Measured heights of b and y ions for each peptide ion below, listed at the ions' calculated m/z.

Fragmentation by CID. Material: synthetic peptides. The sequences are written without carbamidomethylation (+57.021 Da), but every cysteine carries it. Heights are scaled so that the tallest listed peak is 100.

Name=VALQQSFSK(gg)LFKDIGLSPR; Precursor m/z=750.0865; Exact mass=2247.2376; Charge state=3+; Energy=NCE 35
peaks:
272.172,4.1% y(2)
284.197,5.5% b(3)
321.700,2.7% y(6)++
359.204,12.3% y(3)
412.255,6.8% b(4)
443.261,12.3% y(8)++
472.288,9.6% y(4)
516.795,5.5% y(9)++
529.309,46.6% y(5)
540.314,11.0% b(5)
573.338,11.0% y(10)++
608.838,4.1% b(10)++
627.346,5.5% b(6)
642.393,27.4% y(6)
682.372,12.3% b(11)++
694.406,17.8% y(11)++
737.922,39.7% y(12)++
757.420,21.9% y(7)
774.414,6.8% b(7)
803.933,13.7% b(13)++
811.457,31.5% y(13)++
854.973,82.2% y(14)++
860.475,27.4% b(14)++
861.446,5.5% b(8)
885.515,12.3% y(8)
888.986,8.2% b(15)++
919.002,100.0% y(15)++
945.528,11.0% b(16)++
983.031,46.6% y(16)++
989.044,5.5% b(17)++
1032.584,6.8% y(9)
1037.570,4.1% b(18)++
1039.573,52.0% y(17)++
1075.092,12.3% y(18)++
1103.584,2.7% b(9)
1145.668,2.7% y(10)
1216.668,2.7% b(10)
1363.737,2.7% b(11)
END

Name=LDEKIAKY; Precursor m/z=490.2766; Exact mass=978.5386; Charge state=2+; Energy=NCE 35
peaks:
182.081,61.5% y(1)
229.118,36.9% b(2)
243.632,4.6% b(4)++
310.176,27.7% y(2)
358.161,13.8% b(3)
376.221,100.0% y(6)++
381.213,23.1% y(3)
399.740,93.8% b(7)++
433.735,36.9% y(7)++
494.297,4.6% y(4)
599.340,20.0% b(5)
622.392,21.5% y(5)
670.377,46.1% b(6)
751.435,52.3% y(6)
798.472,55.4% b(7)
866.462,13.8% y(7)
END

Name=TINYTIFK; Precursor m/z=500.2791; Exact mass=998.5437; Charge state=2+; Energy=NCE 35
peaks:
215.139,22.0% b(2)
294.181,3.0% y(2)
329.182,3.0% b(3)
407.265,2.0% y(3)
449.755,2.0% y(7)++
492.245,10.0% b(4)
508.313,3.0% y(4)
671.376,8.0% y(5)
785.419,100.0% y(6)
END

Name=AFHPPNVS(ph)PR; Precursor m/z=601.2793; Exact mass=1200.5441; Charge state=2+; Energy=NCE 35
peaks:
175.119,5.0% y(1)
219.113,2.0% b(2)
272.172,58.0% y(2)
275.642,2.0% b(5)++
356.172,97.0% b(3)
375.171,22.0% y(6)++
382.198,3.0% b(7)++
423.697,17.0% y(7)++
439.170,5.0% y(3)
453.224,5.0% b(4)
465.697,3.0% b(8)++
492.227,48.0% y(8)++
514.224,9.0% b(9)++
538.238,9.0% y(4)
550.277,4.0% b(5)
565.761,24.0% y(9)++
652.281,5.0% y(5)
664.320,3.0% b(6)
749.334,27.0% y(6)
763.389,7.0% b(7)
846.387,100.0% y(7)
930.387,5.0% b(8)
983.446,2.0% y(8)
1027.440,2.0% b(9)
END

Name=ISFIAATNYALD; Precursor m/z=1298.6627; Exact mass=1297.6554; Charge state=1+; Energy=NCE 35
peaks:
532.313,1.0% b(5)
595.272,1.0% y(5)
603.350,1.0% b(6)
696.320,4.0% y(6)
704.398,4.0% b(7)
767.357,5.0% y(7)
818.441,15.0% b(8)
838.394,7.0% y(8)
951.478,5.0% y(9)
981.504,43.0% b(9)
1052.541,59.0% b(10)
1098.547,3.0% y(10)
1165.625,100.0% b(11)
END

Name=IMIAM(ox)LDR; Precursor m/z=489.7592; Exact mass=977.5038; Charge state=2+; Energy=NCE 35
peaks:
175.119,3.0% y(1)
245.132,31.0% b(2)
290.146,4.0% y(2)
358.216,9.0% b(3)
367.697,20.0% y(6)++
403.230,6.0% y(3)
429.253,4.0% b(4)
433.217,7.0% y(7)++
550.265,16.0% y(4)
576.288,5.0% b(5)
621.302,42.0% y(5)
689.372,5.0% b(6)
734.387,100.0% y(6)
804.399,4.0% b(7)
865.427,6.0% y(7)
END

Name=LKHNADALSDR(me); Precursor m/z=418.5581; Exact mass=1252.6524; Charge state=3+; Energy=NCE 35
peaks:
189.135,10.0% y(1)
196.100,1.0% y(3)++
242.186,3.0% b(2)
247.148,2.0% b(4)++
252.642,8.0% y(4)++
282.666,8.0% b(5)++
288.161,2.0% y(5)++
304.162,9.0% y(2)
340.180,52.0% b(6)++
375.698,30.0% b(7)++
379.245,2.0% b(3)
381.193,2.0% y(7)++
391.194,100.0% y(3)
432.240,41.0% b(8)++
438.215,3.0% y(8)++
475.756,5.0% b(9)++
493.288,3.0% b(4)
504.278,35.0% y(4)
506.744,14.0% y(9)++
533.270,11.0% b(10)++
564.325,5.0% b(5)
570.791,10.0% y(10)++
575.315,33.0% y(5)
679.352,6.0% b(6)
690.342,11.0% y(6)
750.389,8.0% b(7)
761.379,1.0% y(7)
END

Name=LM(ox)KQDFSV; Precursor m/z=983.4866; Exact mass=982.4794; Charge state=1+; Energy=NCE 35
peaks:
389.222,6.0% b(3)
517.280,15.0% b(4)
595.272,7.0% y(5)
632.307,28.0% b(5)
723.367,64.0% y(6)
779.376,100.0% b(6)
866.408,66.0% b(7)
870.403,5.0% y(7)
END